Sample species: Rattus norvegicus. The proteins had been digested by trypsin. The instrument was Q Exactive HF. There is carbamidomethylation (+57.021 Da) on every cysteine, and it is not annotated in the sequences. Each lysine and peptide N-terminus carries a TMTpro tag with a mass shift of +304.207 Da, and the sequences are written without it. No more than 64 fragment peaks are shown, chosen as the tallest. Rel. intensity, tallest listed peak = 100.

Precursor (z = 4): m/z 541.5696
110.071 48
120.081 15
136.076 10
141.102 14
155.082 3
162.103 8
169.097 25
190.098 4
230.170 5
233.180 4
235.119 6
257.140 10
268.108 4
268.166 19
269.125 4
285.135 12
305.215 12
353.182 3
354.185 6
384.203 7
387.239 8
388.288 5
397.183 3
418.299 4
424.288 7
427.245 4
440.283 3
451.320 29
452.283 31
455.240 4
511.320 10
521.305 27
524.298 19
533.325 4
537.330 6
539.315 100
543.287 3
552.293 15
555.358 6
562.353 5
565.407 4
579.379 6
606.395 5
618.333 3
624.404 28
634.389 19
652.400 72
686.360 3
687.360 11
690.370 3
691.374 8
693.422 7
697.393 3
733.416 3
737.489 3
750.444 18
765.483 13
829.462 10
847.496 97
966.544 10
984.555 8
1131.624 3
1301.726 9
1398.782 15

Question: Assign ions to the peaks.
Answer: y1 +K (451.320), y2 +Q (579.379), y3 +N (693.422), y4 +G (750.444), y5 +P (847.496), y6 +H (984.555), y7 +F (1131.624), y9 +AV (1301.726), y10 +P (1398.782), b1 +F (452.283), b2 +S (539.315), b3 +I (652.400), b4 +L (765.483), y2-NH3 (562.353), y4-NH3 (733.416), b2-H2O (521.305), b3-H2O (634.389), a1 (424.288), a2 (511.320), a3 (624.404), a4 (737.489), int(PA-CO) (141.102), int(PG) (155.082), int(PA) (169.097), int(HP) (235.119), int(FH-CO) (257.140), int(PAV) (268.166), int(PGN) (269.125), int(FH) (285.135), int(VFH) (384.203), int(PGNQ) (397.183), int(AVFH) (455.240), int(PAVFH) (552.293), Imm-H (110.071), Imm-F (120.081), intact tag (305.215)

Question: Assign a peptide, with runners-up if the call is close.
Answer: FSILPAVFHPGNQK (0.99)